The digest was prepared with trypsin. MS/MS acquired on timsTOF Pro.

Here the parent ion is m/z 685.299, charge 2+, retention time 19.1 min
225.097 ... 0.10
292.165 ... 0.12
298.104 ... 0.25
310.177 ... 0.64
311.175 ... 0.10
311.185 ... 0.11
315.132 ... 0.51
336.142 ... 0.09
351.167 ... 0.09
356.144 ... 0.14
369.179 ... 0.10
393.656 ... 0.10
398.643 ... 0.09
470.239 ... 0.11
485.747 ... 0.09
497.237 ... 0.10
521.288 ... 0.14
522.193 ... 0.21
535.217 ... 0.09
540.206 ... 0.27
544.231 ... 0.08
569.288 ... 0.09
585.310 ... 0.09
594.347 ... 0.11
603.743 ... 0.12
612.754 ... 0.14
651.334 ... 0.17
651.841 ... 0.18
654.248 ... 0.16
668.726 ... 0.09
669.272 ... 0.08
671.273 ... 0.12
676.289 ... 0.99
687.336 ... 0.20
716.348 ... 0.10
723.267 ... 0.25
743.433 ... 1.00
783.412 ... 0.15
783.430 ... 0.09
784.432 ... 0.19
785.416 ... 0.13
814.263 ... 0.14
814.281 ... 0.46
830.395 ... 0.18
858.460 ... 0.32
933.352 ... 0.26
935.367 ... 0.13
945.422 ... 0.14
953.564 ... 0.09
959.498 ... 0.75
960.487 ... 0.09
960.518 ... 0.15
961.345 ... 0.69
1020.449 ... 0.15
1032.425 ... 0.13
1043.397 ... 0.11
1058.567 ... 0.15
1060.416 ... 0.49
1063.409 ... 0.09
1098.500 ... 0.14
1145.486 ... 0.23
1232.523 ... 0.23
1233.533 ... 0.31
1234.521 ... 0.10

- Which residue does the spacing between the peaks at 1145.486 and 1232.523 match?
  It works out to 87.037, which fits serine (S) (residue mass 87.032).

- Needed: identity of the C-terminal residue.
  K = lysine.

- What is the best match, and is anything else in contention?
  HSEADNC[Carbamidomethyl]FVYK
Estimated confidence: 0.99
Alternatives: none in contention

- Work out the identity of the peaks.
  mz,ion
310.177,y2
716.348,y5
830.395,y6
945.422,y7
1145.486,y9
1232.523,y10
225.097,b2
540.206,b5
654.248,b6
814.281,b7
961.345,b8
1060.416,b9
292.165,y2-H2O
522.193,b5-H2O
398.643,b7-H2O²⁺
1043.397,b9-NH3
933.352,a8
1032.425,a9
676.289,prec-H2O²⁺
1233.533,y10 isotope